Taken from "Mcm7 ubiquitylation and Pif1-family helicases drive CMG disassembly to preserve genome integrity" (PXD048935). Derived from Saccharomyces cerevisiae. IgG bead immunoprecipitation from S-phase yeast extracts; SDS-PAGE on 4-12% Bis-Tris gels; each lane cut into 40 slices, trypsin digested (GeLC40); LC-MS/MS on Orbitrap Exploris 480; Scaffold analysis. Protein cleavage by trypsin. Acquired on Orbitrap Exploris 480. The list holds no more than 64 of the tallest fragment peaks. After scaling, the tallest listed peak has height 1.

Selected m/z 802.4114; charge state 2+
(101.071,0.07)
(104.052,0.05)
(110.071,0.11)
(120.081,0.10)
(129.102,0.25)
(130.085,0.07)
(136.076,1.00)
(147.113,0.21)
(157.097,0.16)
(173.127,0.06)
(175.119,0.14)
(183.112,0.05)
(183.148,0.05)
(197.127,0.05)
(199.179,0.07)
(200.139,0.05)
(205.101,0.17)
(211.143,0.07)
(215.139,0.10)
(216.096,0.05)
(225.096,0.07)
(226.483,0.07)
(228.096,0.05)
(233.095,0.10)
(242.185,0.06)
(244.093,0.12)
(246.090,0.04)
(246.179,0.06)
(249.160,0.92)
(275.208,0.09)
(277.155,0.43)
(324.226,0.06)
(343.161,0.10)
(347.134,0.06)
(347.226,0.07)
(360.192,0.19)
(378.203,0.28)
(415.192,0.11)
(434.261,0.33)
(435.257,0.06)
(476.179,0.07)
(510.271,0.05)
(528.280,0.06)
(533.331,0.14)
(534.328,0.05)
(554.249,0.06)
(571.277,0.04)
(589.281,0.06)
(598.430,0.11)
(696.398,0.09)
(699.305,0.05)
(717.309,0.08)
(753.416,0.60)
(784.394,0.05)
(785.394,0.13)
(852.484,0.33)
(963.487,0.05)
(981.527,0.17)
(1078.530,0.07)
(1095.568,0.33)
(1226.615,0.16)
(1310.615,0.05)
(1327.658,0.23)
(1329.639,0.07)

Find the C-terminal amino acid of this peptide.
That is lysine (K).

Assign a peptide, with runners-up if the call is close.
YLTMNEVGYVSTVK (confidence 0.90)

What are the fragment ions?
M immonium: 104.052
y1-H2O: 129.102
y1-NH3: 130.085
Y immonium: 136.076
y1: 147.113
int. VG: 157.097
int. LT-H2O: 197.127
int. TM-CO: 205.101
int. LT: 215.139
int. NE-CO: 216.096
int. TM: 233.095
int. NE: 244.093
int. MN: 246.090
y2: 246.179
a2: 249.160
b2: 277.155
int. NEV: 343.161
y3: 347.226
b3-H2O: 360.192
b3: 378.203
y4: 434.261
int. TMNE: 476.179
y5: 533.331
y6: 696.398
y7: 753.416
y8: 852.484
y9: 981.527
y10: 1095.568
y11: 1226.615
y12: 1327.658

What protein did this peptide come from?
DNA polymerase alpha-binding protein (CTF4, Q01454), residues 493 to 506.

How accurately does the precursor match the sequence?
Theoretical m/z = 802.4054, thus error = +7.4 ppm.

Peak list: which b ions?
b2 and b3.